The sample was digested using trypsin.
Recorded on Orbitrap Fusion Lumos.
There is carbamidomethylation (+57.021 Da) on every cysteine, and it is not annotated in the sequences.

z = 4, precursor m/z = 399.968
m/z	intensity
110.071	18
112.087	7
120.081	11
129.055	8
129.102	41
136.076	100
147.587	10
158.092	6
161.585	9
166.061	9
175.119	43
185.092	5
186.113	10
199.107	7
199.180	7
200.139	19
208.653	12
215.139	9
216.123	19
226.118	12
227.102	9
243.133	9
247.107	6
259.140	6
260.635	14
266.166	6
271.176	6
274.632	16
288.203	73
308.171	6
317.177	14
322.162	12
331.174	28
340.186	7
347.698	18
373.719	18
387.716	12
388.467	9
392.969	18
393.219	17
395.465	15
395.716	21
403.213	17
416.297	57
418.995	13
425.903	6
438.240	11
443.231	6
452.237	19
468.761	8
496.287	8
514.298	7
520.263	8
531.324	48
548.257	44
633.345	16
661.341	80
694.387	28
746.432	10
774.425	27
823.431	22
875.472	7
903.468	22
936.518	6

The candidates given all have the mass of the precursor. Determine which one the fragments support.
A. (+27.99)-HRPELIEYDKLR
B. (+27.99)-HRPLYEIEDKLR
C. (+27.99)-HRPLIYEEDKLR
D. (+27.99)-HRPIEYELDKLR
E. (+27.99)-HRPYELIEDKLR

A, (+27.99)-HRPELIEYDKLR.

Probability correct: 90%
Peak assignments:
ion	m/z
Imm-Y	136.076
b5	661.341
y2	288.203
y3	416.297
y4	531.324
b4	548.257
y1	175.119
y5	694.387
b5^2+	331.174
b6	774.425
b7	903.468
y6	823.431
parent-18^4+ isotope	395.716
b7^2+	452.237
y3-17^2+	200.139
Imm-H	110.071
y5^2+	347.698
y6-18^2+	403.213
a5	633.345
b4^2+	274.632
parent-18^4+	395.465
b2	322.162
b6^2+	387.716
y3^2+	208.653
a6	746.432
int PE	227.102
b2^2+	161.585
int EL-28	215.139
int EL	243.133
b1	166.061
y7^2+	468.761
int RPEL	496.287
a4	520.263
int PEL	340.186
y4-17	514.298
int PE-28	199.107
a7	875.472
Imm-R-17	112.087
y1-17	158.092
b7-18^2+	443.231
y2-17	271.176
y10^3+	425.903
y7	936.518
y4^2+	266.166